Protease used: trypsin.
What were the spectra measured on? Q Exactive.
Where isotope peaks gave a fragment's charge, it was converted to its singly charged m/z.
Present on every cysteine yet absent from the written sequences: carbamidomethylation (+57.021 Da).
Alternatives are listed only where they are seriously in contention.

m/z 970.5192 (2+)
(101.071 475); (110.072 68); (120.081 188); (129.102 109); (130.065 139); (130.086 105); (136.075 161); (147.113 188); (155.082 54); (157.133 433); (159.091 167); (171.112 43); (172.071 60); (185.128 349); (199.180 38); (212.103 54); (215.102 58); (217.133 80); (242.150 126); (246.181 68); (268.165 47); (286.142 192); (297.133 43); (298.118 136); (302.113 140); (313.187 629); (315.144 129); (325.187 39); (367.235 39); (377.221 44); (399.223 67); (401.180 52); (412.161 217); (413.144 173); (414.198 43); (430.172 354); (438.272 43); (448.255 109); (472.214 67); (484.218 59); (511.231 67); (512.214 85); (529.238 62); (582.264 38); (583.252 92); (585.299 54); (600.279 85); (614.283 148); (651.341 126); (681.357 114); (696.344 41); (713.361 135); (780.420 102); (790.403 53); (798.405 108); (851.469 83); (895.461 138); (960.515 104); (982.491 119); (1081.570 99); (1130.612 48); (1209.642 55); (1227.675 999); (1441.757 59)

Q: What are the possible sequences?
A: AIQWDVPGLGLNEVAMVK
How sure: 0.99
Could also be: none found

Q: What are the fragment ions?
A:
- 101.071: immonium Q
- 129.102: y(1)-H2O
- 130.086: y(1)-NH3
- 147.113: y(1)
- 155.082: PG internal
- 157.133: a(2)
- 159.091: immonium W
- 171.112: GL internal
- 185.128: b(2)
- 215.102: DV internal
- 242.150: IQ internal
- 246.181: y(2)
- 268.165: PGL internal
- 302.113: WD internal
- 313.187: b(3)
- 315.144: QW internal
- 325.187: PGLG internal
- 367.235: VPGL internal
- 377.221: y(3)
- 401.180: WDV internal
- 414.198: GLNE internal
- 430.172: QWD internal
- 438.272: PGLGL internal
- 448.255: y(4)
- 529.238: QWDV internal
- 713.361: b(6)
- 790.403: y(7)
- 960.515: y(9)
- 1130.612: y(11)
- 1227.675: y(12)
- 1441.757: y(14)

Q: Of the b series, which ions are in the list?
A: b2, b3 and b6.